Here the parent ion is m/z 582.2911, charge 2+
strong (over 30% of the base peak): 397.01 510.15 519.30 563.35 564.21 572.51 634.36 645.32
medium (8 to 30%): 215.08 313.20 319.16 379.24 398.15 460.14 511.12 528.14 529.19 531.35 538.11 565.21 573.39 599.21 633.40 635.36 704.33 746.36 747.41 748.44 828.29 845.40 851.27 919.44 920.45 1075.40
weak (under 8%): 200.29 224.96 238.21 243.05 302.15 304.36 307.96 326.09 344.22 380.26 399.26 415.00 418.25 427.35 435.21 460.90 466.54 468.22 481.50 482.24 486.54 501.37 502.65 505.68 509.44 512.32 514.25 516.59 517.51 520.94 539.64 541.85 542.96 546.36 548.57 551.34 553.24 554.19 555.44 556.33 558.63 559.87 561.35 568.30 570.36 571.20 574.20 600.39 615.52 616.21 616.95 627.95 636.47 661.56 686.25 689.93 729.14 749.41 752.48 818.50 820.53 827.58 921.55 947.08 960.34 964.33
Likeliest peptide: AQIFANTVDNA [99%]
Molecular formula: C50H78N14O18
Backbone bonds with an ion: 7 of 10
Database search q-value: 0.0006
Fragment matches: 313.20 b3, 319.16 y3, 418.25 y4, 460.14 b4, 514.25 b5-NH3, 519.30 y5, 531.35 b5, 616.21 y6-NH3, 633.40 y6, 645.32 b6, 686.25 y7-H2O, 704.33 y7, 746.36 b7, 828.29 b8-NH3, 845.40 b8, 851.27 y8, 960.34 b9, 1075.40 y10-NH3

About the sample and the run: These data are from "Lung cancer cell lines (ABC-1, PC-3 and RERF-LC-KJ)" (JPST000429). The material is from Homo sapiens. Conditions of this sample: strain: RERF-LC-KJ; material: cells; health: lung adenocarcinoma. Enzyme: trypsin. The instrument was LTQ Orbitrap, and the fragmentation method was CID. MS2 resolution: low (0.5 m/z tolerance).